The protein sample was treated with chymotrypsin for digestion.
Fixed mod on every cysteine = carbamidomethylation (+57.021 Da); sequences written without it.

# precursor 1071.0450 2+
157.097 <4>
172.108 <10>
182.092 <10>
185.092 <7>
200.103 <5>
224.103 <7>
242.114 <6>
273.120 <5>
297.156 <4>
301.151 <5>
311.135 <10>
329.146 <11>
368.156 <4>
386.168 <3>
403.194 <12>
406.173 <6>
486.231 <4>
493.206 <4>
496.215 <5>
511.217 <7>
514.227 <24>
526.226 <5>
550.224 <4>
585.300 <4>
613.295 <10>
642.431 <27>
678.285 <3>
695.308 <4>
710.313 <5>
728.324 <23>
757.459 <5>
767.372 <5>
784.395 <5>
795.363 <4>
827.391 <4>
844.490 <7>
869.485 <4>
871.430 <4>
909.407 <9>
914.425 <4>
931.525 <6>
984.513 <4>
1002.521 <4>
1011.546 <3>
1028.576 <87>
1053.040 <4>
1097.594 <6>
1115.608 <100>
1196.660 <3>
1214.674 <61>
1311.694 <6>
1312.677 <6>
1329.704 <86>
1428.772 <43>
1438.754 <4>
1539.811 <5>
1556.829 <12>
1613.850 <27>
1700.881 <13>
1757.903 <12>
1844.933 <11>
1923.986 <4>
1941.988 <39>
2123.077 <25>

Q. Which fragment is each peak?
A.
642.431 → y5
757.459 → y6
844.490 → y7
931.525 → y8
1028.576 → y9
1115.608 → y10
1214.674 → y11
1329.704 → y12
1428.772 → y13
1556.829 → y14
1613.850 → y15
1700.881 → y16
1757.903 → y17
1844.933 → y18
1941.988 → y19
200.103 → b2
297.156 → b3
1011.546 → y9-NH3
1097.594 → y10-H2O
1196.660 → y11-H2O
1311.694 → y12-H2O
1312.677 → y12-NH3
1539.811 → y14-NH3
1923.986 → y19-H2O
182.092 → b2-H2O
511.217 → b6-NH3
695.308 → b8-H2O
795.363 → b9-NH3
909.407 → b10-H2O
172.108 → a2
157.097 → int PS-CO
185.092 → int PS
224.103 → int PSG-H2O
242.114 → int PSG
273.120 → int SGQ
329.146 → int PSGS
386.168 → int PSGSG
514.227 → int PSGSGQ

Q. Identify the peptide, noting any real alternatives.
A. QAPSGSGQVDVSPSSDRLQLL
Probability: 99%